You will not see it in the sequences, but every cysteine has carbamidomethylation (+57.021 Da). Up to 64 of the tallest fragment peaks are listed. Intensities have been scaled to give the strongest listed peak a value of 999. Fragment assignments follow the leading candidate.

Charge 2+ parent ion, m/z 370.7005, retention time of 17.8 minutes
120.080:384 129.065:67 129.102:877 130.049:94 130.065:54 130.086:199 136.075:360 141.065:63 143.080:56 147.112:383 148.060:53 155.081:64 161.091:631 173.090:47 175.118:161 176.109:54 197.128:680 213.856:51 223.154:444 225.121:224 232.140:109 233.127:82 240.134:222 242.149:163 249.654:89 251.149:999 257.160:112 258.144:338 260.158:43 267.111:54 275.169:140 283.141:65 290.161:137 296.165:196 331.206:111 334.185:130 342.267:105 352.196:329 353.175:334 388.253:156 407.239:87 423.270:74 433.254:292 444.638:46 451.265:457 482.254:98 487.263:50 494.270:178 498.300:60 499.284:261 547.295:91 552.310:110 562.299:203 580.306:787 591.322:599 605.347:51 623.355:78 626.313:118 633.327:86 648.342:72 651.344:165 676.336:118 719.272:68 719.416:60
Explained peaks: y2 (161.091), b2 (251.149), b3 (352.196), b4 (451.265), b5 (580.306), b6 (651.344), y2-H2O (143.080), b3-H2O (334.185), b4-H2O (433.254), b5-H2O (562.299), b6-H2O (633.327), a2 (223.154), a4 (423.270), a5 (552.310)
Candidate sequences:
#1 HLTVEAA, probability 90%
PTMs: none; Molecular formula: C32H53N9O11; Calculated mass: 739.3865 Da; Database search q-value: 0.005; Observed mass: 739.386 Da

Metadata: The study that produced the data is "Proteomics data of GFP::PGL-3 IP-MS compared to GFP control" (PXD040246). This sample is of Caenorhabditis elegans origin. The sample: material: embryos; treatment: heat stress (26 °C); extract: GFP-Trap immunoprecipitation. Proteins were subjected to digestion with trypsin. The peptide ions were fragmented by HCD; the mass spectrometer was Orbitrap Exploris 480.